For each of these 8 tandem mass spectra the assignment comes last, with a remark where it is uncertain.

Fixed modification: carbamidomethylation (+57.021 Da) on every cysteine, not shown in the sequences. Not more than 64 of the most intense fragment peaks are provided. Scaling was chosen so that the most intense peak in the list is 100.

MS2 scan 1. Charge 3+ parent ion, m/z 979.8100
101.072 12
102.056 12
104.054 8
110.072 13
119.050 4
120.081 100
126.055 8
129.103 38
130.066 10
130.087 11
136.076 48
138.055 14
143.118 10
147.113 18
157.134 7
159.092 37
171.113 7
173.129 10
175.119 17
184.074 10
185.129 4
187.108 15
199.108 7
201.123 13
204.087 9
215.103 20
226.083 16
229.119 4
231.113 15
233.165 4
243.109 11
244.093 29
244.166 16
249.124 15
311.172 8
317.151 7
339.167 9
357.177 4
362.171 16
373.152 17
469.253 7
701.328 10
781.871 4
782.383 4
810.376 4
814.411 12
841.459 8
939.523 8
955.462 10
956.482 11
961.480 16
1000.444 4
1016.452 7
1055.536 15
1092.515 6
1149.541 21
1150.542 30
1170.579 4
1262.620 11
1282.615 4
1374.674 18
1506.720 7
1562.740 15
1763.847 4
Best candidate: ENIQDNISLFSLGMGFDVDYDFLKR picked at isotope +1 - weak, 40%; or ENIQDN[Deamidated]ISLFSLGMGFDVDYDFLKR - weak, 40%; or ENIQ[Deamidated]DNISLFSLGMGFDVDYDFLKR - very weak, 10%
Identified fragments (top candidate):
175.119: y1
841.459: y6
956.482: y7
1170.579: y9
781.871: y13^2
955.462: y16^2
244.093: b2
357.177: b3
1374.674: b12
1562.740: b14
226.083: b2-H2O
339.167: b3-H2O
102.056: a1
362.171: int(FDV)
101.072: immonium Q
104.054: immonium M
120.081: immonium F
136.076: immonium Y

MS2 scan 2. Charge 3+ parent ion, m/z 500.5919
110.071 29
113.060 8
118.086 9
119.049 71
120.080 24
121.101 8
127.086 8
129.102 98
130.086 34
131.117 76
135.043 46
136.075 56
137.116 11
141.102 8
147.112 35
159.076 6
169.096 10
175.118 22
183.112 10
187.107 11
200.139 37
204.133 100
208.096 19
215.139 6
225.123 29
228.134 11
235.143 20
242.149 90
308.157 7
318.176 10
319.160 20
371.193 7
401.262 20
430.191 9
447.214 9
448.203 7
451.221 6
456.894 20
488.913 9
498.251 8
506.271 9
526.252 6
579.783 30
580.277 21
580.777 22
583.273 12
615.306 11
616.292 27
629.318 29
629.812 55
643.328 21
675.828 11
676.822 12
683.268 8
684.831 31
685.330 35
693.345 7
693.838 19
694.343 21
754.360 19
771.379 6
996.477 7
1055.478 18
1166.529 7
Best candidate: IQVYSRHPAEN[Deamidated]GK - very strong, 99%
Elemental formula: C65H102N20O21; Calculated monoisotopic mass: 1498.7528 Da
Identified fragments:
147.112: y1
204.133: y2
319.160: y3
448.203: y4
616.292: y6
996.477: y9
580.277: y10^2
629.812: y11^2
693.838: y12^2
242.149: b2
129.102: y1-H2O
130.086: y1-NH3
187.107: y2-NH3
430.191: y4-H2O
684.831: y12-H2O^2
685.330: y12-NH3^2
225.123: b2-NH3
141.102: int(PA-CO)
169.096: int(PA)
200.139: int(QV-CO)
228.134: int(QV)
506.271: int(VYSR)
110.071: immonium H
136.075: immonium Y
580.777: y10^2+i
694.343: y12^2+i

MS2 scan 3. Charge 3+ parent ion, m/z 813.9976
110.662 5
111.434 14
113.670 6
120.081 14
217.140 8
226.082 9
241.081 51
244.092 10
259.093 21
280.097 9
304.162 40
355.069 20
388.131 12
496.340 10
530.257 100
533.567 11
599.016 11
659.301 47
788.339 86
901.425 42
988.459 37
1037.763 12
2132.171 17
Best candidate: EEEEEEASFENESIEEPEER - strong, 90%
Elemental formula: C99H146N24O48; Calculated monoisotopic mass: 2438.9721 Da
Identified fragments:
304.162: y2
530.257: y4
659.301: y5
788.339: y6
901.425: y7
988.459: y8
259.093: b2
388.131: b3
241.081: b2-H2O
226.082: int(EN-H2O)
244.092: int(EN)
120.081: immonium F

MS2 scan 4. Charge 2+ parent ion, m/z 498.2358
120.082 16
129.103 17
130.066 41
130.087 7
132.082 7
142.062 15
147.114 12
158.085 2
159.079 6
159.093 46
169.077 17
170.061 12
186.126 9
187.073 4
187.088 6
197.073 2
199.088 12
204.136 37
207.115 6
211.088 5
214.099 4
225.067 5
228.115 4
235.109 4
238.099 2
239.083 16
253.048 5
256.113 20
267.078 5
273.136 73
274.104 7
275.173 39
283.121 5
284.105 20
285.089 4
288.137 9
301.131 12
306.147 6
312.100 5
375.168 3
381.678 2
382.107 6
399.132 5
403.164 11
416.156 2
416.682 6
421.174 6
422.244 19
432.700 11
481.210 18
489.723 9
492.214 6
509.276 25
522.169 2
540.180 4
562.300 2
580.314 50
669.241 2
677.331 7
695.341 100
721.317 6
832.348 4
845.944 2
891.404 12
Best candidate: NWN[Deamidated]ASFAGK - very strong, 99%
Elemental formula: C45H62N12O14; Calculated monoisotopic mass: 994.4508 Da
Identified fragments:
147.114: y1
204.136: y2
275.173: y3
422.244: y4
509.276: y5
580.314: y6
695.341: y7
301.131: b2
416.156: b3
129.103: y1-H2O
130.087: y1-NH3
186.126: y2-H2O
562.300: y6-H2O
677.331: y7-H2O
432.700: y8-NH3^2
283.121: b2-H2O
284.105: b2-NH3
399.132: b3-NH3
273.136: a2
489.723: precursor-NH3^2
159.079: int(AS)
187.073: int(N[Deamidated]A)
207.115: int(SF-CO)
235.109: int(SF)
274.104: int(N[Deamidated]AS)
288.137: int(ASF-H2O)
306.147: int(ASF)
421.174: int(N[Deamidated]ASF)
120.082: immonium F
159.093: immonium W

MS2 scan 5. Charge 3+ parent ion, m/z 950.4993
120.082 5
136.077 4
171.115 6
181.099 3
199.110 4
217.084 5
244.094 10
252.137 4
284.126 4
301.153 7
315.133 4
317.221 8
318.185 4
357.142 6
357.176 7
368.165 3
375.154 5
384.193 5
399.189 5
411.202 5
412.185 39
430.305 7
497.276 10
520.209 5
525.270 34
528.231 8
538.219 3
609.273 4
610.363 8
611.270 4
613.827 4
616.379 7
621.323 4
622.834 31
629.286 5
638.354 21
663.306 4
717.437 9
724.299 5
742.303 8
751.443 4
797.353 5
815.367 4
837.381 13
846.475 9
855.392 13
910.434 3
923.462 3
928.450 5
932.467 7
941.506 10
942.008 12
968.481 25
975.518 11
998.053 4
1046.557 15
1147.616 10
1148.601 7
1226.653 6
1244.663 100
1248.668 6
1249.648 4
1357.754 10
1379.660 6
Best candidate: DTGTYGFLLPAN[Deamidated]QIIPTAEETWLGLK - moderate, 70%; or DTGTYGFLLPANQ[Deamidated]IIPTAEETWLGLK - very weak, 30%
Same sequence; the site is what is uncertain.
Identified fragments (top candidate):
317.221: y3
430.305: y4
616.379: y5
717.437: y6
846.475: y7
975.518: y8
1046.557: y9
1147.616: y10
1244.663: y11
622.834: y11^2
1357.754: y12
941.506: y17^2
998.053: y18^2
217.084: b2
375.154: b4
538.219: b5
742.303: b7
855.392: b8
968.481: b9
1379.660: b13
1226.653: y11-H2O
613.827: y11-H2O^2
357.142: b4-H2O
520.209: b5-H2O
724.299: b7-H2O
837.381: b8-H2O
171.115: int(LG)
181.099: int(PT-H2O)
199.110: int(PT)
244.094: int(N[Deamidated]Q)
284.126: int(PAN[Deamidated])
315.133: int(AN[Deamidated]Q)
318.185: int(GFL)
368.165: int(YGF)
399.189: int(PTAE)
412.185: int(PAN[Deamidated]Q)
525.270: int(PAN[Deamidated]QI)
528.231: int(PTAEE)
629.286: int(PTAEET)
638.354: int(PAN[Deamidated]QII)
120.082: immonium F
136.077: immonium Y
942.008: y17^2+i

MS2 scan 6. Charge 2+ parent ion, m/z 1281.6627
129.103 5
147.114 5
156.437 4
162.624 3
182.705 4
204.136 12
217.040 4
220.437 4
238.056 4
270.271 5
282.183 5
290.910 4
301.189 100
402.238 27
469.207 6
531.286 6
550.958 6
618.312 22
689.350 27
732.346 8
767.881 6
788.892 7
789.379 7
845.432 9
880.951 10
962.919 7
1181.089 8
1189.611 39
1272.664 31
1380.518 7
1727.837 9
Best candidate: IAPANADFAFRFYYLIASETPGK - strong, 90%
Elemental formula: C122H176N28O33; Calculated monoisotopic mass: 2561.2955 Da
Identified fragments:
147.114: y1
204.136: y2
301.189: y3
402.238: y4
531.286: y5
618.312: y6
689.350: y7
1189.611: y21^2
282.183: b3
880.951: b15^2
129.103: y1-H2O
1181.089: y21-NH3^2
1272.664: precursor-H2O^2
469.207: int(PANAD)

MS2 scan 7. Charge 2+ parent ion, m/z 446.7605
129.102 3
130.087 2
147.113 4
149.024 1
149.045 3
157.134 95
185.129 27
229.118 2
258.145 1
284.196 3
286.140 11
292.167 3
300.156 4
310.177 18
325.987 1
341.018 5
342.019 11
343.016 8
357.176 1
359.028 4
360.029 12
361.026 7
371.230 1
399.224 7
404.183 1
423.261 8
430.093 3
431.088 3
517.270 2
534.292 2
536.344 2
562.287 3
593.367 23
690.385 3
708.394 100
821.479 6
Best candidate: ALN[Deamidated]GLLYK - very strong, 99%
Elemental formula: C42H69N9O12; Calculated monoisotopic mass: 891.5066 Da
Identified fragments:
147.113: y1
310.177: y2
423.261: y3
536.344: y4
593.367: y5
708.394: y6
821.479: y7
185.129: b2
300.156: b3
357.176: b4
129.102: y1-H2O
130.087: y1-NH3
292.167: y2-H2O
157.134: a2
229.118: int(LN[Deamidated])
284.196: int(GLL)
286.140: int(LN[Deamidated]G)
399.224: int(LN[Deamidated]GL)

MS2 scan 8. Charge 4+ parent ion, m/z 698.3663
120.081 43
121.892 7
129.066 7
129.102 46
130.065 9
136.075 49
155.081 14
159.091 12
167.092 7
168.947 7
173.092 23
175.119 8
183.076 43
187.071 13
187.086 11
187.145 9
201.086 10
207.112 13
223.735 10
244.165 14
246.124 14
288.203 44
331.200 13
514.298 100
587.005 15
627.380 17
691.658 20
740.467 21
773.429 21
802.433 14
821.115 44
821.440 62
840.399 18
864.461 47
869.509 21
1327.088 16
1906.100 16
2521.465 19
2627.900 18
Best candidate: EAEGSSAEYKKEIEELKELLPEIR - strong, 90%
Elemental formula: C122H200N30O44; Calculated monoisotopic mass: 2789.4335 Da
Identified fragments:
175.119: y1
288.203: y2
514.298: y4
627.380: y5
740.467: y6
869.509: y7
821.115: y21^3
201.086: b2
183.076: b2-H2O
173.092: a2
187.071: int(EG)
136.075: immonium Y

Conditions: organism=Homo sapiens. The digest was prepared with trypsin. Note that fragmentation was by HCD.